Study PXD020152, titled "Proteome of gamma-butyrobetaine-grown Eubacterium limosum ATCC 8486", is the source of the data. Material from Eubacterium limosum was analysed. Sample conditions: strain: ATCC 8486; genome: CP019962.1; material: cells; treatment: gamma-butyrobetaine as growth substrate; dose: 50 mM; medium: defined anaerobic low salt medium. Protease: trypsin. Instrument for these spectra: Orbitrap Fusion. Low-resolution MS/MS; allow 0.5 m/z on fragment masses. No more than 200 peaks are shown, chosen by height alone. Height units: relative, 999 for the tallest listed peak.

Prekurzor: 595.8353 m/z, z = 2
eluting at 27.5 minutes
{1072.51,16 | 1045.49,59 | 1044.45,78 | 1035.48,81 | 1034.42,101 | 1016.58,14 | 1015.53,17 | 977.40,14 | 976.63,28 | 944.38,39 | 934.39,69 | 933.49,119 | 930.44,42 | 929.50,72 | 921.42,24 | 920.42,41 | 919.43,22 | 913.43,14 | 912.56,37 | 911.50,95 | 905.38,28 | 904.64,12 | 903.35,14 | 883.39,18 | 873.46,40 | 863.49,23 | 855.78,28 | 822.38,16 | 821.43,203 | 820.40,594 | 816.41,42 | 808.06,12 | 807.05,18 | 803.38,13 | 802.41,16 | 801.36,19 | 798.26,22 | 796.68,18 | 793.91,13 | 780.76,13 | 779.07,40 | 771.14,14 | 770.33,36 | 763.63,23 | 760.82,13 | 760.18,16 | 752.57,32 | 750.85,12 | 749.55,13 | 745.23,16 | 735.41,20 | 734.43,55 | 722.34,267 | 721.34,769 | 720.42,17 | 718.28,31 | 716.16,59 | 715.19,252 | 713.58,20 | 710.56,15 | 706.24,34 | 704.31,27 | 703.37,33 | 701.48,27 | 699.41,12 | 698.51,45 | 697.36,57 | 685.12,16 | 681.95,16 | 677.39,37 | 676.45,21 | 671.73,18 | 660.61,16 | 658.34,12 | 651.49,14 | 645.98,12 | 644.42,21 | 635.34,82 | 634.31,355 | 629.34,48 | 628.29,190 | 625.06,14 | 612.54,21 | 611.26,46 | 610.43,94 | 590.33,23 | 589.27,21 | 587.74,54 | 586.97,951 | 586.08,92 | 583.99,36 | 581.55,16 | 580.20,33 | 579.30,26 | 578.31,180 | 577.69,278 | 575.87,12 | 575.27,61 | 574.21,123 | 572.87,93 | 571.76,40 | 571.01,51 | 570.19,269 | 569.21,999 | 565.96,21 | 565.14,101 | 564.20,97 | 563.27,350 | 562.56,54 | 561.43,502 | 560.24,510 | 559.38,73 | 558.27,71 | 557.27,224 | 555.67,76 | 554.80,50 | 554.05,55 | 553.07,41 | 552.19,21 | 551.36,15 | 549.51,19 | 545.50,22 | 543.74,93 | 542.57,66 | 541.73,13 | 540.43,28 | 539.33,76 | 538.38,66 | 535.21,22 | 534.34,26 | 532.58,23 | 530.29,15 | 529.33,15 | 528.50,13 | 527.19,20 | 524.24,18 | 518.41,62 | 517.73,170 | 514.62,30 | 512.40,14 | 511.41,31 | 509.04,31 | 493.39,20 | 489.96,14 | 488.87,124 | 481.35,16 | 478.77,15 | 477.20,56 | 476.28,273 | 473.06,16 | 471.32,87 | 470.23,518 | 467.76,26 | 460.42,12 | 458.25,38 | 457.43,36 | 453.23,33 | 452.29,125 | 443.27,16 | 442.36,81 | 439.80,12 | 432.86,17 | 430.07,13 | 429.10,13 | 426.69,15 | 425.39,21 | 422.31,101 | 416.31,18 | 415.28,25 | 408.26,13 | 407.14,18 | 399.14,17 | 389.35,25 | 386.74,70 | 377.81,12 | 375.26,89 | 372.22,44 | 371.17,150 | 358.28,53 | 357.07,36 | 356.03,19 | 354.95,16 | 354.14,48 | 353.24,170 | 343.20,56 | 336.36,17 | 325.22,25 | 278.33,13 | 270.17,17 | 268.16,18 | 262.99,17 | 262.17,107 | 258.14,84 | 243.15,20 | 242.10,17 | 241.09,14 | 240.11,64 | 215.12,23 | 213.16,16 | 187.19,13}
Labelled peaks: 262.17 [y2]; 375.26 [y3]; 476.28 [y4]; 563.27 [y5]; 634.31 [y6]; 721.34 [y7]; 820.40 [y8]; 933.49 [y9]; 1034.42 [y10]; 517.73 [y10²⁺]; 258.14 [b3]; 371.17 [b4]; 470.23 [b5]; 557.27 [b6]; 628.29 [b7]; 816.41 [b9]; 929.50 [b10]; 1044.45 [b11]; 240.11 [b3-H2O]; 353.24 [b4-H2O]; 452.29 [b5-H2O]; 539.33 [b6-H2O]; 697.36 [b8-H2O]; 911.50 [b10-H2O]; 343.20 [a4]; 442.36 [a5]; 586.97 [precursor-H2O²⁺]; 354.14 [b4-H2O+i]; 372.22 [b4+i]; 453.23 [b5-H2O+i]; 471.32 [b5+i]; 477.20 [y4+i]; 540.43 [b6-H2O+i]; 558.27 [b6+i]; 564.20 [y5+i]; 629.34 [b7+i]; 635.34 [y6+i]; 722.34 [y7+i]; 821.43 [y8+i]; 912.56 [b10-H2O+i]; 930.44 [b10+i]; 934.39 [y9+i]; 1035.48 [y10+i]; 1045.49 [b11+i]
ID: GVTLVSASTLDK
Confidence: 99%
PTMs: none
Error: +0.5 ppm
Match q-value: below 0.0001
Taxon: Eubacterium limosum